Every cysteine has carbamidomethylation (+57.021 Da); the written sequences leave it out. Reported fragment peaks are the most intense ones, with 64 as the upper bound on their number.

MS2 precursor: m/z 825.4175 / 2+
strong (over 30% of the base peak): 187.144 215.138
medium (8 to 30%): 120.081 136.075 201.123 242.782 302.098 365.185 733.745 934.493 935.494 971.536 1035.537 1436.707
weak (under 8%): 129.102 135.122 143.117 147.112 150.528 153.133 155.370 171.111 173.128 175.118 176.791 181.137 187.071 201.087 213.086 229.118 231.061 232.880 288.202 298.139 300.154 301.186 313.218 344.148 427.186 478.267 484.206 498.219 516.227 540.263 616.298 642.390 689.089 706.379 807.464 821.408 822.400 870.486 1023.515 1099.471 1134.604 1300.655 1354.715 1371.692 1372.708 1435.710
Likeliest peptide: TLADDVTLDDLIM[Oxidation]AK
Estimated confidence: high
Alternatives: none
Elemental formula: C70H120N16O27S; Backbone bonds with an ion: 9 of 14; Source protein: 26S proteasome regulatory subunit 4 (PSMC1, P62191); Species: Homo sapiens; Neutral mass: 1648.820 Da; Residues the ladder does not order: T1-L2, A3-D5, D10-L11, M13-A14
Peak assignments: y1 +K (147.112), y3 +M[Oxidation]A (365.185), y4 +I (478.267), y6 +DL (706.379), y7 +D (821.408), y8 +L (934.493), y9 +T (1035.537), y10 +V (1134.604), b2 +TL (215.138), b5 +ADD (516.227), y1-H2O (129.102), y2-NH3 (201.123), y3-CH4SO (301.186), y8-CH4SO (870.486), y9-CH4SO (971.536), y12-CH4SO (1300.655), y13-CH4SO (1371.692), b5-H2O (498.219), a2 (187.144), int. AD (187.071), int. LD (229.118), int. DD (231.061), int. LAD (300.154), int. ADD (302.098), y8 iso1 (935.494)

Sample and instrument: Source organism: Homo sapiens. Conditions of this sample: strain: HCA2-hTert; material: primary fibroblasts; genotype: ATG7 knockout; treatment: heavy SILAC labeling (13C6 Arg, 13C6 Lys); time: 6 days of labeling; medium: SILAC MEM with 15% dialyzed FBS; setting: confluent quiescent culture. Which fragmentation method? HCD.